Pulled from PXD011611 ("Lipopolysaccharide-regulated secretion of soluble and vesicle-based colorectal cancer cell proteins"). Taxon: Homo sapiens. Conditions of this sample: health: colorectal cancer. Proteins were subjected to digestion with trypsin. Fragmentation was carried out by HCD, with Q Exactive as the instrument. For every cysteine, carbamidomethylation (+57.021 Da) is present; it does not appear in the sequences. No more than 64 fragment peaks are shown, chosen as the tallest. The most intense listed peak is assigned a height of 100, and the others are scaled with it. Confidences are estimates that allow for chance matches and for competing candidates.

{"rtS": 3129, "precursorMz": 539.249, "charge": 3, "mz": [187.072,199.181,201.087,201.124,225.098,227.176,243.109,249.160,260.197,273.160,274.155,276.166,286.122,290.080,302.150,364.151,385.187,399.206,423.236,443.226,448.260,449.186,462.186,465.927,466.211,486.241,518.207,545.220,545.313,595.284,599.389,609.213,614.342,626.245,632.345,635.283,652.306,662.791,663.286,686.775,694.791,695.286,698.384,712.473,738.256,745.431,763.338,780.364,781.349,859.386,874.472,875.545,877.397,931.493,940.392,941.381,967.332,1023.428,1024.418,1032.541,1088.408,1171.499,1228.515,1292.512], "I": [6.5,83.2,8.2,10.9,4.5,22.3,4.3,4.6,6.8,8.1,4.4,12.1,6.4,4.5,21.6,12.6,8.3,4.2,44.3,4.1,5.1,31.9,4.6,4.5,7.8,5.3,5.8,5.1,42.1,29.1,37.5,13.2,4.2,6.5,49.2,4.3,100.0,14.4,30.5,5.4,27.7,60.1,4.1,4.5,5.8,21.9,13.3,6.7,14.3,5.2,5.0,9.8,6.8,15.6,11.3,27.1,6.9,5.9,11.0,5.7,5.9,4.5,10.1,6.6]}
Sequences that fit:
* IIPGFM(+15.99)CQ(+0.98)GGDFTR (85%)
* IIP(+15.99)GFMCQ(+0.98)GGDFTR (10%)
* IIPGFM(+15.99)CQGGDFTR selected as M+1 (5%)
Calculated monoisotopic mass: 1614.7171 Da; Matched intensity: 59%; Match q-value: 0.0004; Observed mass: 1614.725 Da; Order not fixed by the main ion series: G4-F5, G10-D11, T13-R14
Annotation for the leading candidate:
| m/z | ion |
|---|---|
| 652.306 | y6 |
| 199.181 | a2 |
| 695.286 | y12^2+ |
| 423.236 | y3 |
| 449.186 | internal PGFM(+15.99) |
| 663.286 | y12-CH4SO^2+ |
| 595.284 | y5 |
| 941.381 | y8 |
| 227.176 | b2 |
| 302.150 | internal PGF |
| 781.349 | y7 |
| 763.338 | y7-H2O |
| 609.213 | internal PGFM(+15.99)C |
| 364.151 | internal DFT |
| 276.166 | y2 |
| 1024.418 | y9-CH4SO |
| 1228.515 | y11-CH4SO |
| 1292.512 | y11 |
| 187.072 | internal Q(+0.98)G |
| 1088.408 | y9 |
| 738.256 | internal PGFM(+15.99)CQ(+0.98) |
| 686.775 | y12-NH3^2+ |
| 462.186 | y8-H2O^2+ |
| 290.080 | internal CQ(+0.98) |
| 635.283 | y6-NH3 |